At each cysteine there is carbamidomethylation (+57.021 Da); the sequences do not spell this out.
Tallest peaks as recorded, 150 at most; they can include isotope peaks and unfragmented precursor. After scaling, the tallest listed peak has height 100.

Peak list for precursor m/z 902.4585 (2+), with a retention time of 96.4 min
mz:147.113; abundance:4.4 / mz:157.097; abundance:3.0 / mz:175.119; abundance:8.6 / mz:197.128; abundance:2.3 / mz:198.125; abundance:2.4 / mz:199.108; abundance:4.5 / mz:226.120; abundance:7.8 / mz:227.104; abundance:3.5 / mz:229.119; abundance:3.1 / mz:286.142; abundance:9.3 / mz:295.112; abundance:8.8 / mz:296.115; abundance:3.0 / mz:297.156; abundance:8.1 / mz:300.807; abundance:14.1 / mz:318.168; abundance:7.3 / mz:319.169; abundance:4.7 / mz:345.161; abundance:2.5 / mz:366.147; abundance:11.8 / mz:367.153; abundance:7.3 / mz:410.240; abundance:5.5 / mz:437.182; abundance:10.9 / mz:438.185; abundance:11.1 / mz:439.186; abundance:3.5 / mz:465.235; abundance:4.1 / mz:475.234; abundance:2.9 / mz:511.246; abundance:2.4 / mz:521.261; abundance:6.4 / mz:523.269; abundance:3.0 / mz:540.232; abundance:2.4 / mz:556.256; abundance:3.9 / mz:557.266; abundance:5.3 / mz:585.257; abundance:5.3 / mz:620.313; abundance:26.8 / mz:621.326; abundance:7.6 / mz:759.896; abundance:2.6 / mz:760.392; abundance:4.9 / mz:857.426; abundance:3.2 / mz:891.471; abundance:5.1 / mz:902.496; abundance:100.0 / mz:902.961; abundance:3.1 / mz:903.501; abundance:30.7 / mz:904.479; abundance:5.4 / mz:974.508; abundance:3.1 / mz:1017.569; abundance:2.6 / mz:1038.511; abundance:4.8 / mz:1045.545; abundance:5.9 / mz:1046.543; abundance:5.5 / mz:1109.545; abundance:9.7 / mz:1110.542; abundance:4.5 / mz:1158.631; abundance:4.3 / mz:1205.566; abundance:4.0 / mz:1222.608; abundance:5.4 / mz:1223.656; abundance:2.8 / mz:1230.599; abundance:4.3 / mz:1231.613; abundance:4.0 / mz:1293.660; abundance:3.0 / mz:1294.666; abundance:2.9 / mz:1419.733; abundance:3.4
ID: VGEPQALAM[Oxidation]SAIPGAGYR
Certainty: secure, 99%
PTMs: oxidation on M9
Elemental formula: C78H126N22O25S
Theoretical neutral mass: 1802.8985 Da
Mass error: +2.2 ppm
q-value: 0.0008
Precursor neutral mass: 1802.902 Da
Peak assignments:
157.097 b2+
175.119 y1+
226.120 internal PGA
286.142 b3+
297.156 internal PQA
410.240 internal PQAL
511.246 b5+
523.269 y5+
620.313 y6+
759.896 y15++
891.471 y9+
974.508 y10-CH4SO+
1038.511 y10+
1045.545 y11-CH4SO+
1046.543 y11-CH4SO+ isotope
1109.545 y11+
1110.542 y11+ isotope
1158.631 y12-CH4SO+
1222.608 y12+
1293.660 y13+
1294.666 y13+ isotope

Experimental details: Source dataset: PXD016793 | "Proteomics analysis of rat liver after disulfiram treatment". The sample was obtained from Rattus norvegicus. Sample details: strain: Sprague-Dawley; material: liver; treatment: disulfiram; dose: 100 mg/kg body weight; medium: standard diet; time: 12 weeks. Proteins were proteolysed with trypsin. Instrument: Q Exactive (fragmentation by HCD).